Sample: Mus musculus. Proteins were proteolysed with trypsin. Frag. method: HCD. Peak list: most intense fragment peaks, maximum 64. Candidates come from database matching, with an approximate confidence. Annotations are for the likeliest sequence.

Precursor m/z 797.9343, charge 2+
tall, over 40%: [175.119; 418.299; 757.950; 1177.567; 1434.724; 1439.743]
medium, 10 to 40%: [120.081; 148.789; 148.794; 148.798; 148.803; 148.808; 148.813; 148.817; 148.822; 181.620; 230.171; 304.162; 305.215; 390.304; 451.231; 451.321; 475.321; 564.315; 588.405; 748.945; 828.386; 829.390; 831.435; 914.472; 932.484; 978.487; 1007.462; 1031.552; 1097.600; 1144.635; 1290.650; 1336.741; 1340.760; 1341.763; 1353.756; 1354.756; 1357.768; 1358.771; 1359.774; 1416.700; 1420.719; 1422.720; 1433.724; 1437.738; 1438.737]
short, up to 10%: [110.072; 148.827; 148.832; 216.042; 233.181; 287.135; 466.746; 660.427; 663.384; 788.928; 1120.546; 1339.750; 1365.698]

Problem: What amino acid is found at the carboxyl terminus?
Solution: Arginine, written R.

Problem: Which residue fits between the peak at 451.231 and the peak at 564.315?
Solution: Observed difference: 113.084. Matching residue: leucine or isoleucine (L/I). Residue mass: 113.084.

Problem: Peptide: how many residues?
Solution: 10 residues in total.

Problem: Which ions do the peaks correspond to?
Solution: 1177.57 (y9), 418.30 (b1), 175.12 (y1), 451.23 (y3), 564.32 (y4), 390.30 (a1), 305.22 (intact tag), 588.41 (b3), 1031.55 (b6), 475.32 (b2), 120.08 (immonium F), 932.48 (b5), 304.16 (y2), 914.47 (b5-H2O), 748.95 (precursor-H3PO4^2), 1007.46 (y7), 1144.64 (b7), 831.44 (b4), 788.93 (precursor-H2O^2), 1120.55 (y8), 216.04 (immonium Y(ph)), 663.38 (y5), 287.14 (y2-NH3)

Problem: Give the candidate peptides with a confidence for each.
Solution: {"[TMTpro]-LGIY[Phospho]TVLFER": 0.99}

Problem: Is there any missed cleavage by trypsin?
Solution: No site was missed.

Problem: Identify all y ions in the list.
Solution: y1, y2, y3, y4, y5, y7, y8 and y9.

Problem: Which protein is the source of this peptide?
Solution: Mitochondrial 2-oxoglutarate/malate carrier protein (Slc25a11, Q9CR62), residues 99 to 108.